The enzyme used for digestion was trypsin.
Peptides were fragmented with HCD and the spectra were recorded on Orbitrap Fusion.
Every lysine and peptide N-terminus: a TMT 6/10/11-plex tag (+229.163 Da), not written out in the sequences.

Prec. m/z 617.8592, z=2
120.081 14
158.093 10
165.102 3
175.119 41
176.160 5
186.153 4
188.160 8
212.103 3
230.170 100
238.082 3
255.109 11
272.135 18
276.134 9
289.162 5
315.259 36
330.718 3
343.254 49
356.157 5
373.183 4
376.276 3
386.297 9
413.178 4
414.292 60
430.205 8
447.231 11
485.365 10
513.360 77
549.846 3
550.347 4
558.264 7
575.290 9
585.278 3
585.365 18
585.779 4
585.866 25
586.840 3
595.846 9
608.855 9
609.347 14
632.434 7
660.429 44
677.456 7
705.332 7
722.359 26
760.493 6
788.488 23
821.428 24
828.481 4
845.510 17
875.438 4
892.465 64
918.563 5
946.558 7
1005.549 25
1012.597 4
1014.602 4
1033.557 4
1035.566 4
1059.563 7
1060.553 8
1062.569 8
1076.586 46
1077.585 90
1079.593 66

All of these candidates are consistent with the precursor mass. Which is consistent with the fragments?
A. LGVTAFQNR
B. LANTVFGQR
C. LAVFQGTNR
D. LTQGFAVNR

The answer is LAVFQGTNR, option C.

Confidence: high
Ion assignments:
| m/z | ion |
|---|---|
| 120.08 | F immonium |
| 158.09 | y1-NH3 |
| 175.12 | y1 |
| 230.17 | intact tag |
| 272.14 | y2-NH3 |
| 276.13 | int(FQ) |
| 289.16 | y2 |
| 315.26 | a1 |
| 343.25 | b1 |
| 373.18 | y3-NH3 |
| 386.30 | a2 |
| 414.29 | b2 |
| 430.21 | y4-NH3 |
| 447.23 | y4 |
| 485.37 | a3 |
| 513.36 | b3 |
| 558.26 | y5-NH3 |
| 575.29 | y5 |
| 608.86 | prec-H2O++ |
| 609.35 | prec-NH3++ |
| 632.43 | a4 |
| 660.43 | b4 |
| 705.33 | y6-NH3 |
| 722.36 | y6 |
| 760.49 | a5 |
| 788.49 | b5 |
| 821.43 | y7 |
| 828.48 | b6-NH3 |
| 845.51 | b6 |
| 875.44 | y8-NH3 |
| 892.47 | y8 |
| 918.56 | a7 |
| 946.56 | b7 |